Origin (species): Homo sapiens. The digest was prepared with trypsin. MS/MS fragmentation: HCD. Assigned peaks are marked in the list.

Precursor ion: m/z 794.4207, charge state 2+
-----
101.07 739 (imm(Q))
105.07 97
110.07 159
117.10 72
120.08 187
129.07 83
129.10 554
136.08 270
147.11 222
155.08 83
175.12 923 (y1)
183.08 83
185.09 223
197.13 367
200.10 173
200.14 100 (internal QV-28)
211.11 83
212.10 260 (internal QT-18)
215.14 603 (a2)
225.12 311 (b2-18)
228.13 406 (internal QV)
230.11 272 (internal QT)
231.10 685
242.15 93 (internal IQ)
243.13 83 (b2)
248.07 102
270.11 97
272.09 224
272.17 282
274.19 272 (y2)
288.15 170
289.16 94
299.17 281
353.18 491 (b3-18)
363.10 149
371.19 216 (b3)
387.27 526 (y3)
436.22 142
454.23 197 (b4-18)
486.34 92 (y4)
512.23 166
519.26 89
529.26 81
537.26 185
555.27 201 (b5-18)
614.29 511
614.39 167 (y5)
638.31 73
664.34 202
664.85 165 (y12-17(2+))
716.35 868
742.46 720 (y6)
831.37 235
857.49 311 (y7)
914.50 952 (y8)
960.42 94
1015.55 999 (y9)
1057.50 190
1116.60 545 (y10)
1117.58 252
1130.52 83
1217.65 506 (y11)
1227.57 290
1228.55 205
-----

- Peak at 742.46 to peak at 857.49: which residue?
  gap=115.03; residue=asparagine (N) with deamidation; residue mass=115.03

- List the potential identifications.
  EIQTTTGN[Deamidated]QQVLVR [very likely]

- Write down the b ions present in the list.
  b2 and b3.

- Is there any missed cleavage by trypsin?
  None present.

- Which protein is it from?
  Retinol dehydrogenase 11 (RDH11, Q8TC12), residues 84 to 97.

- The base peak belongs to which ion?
  m/z 1015.55 is y9: the last 9 residues (TGNQQVLVR), charge 1+.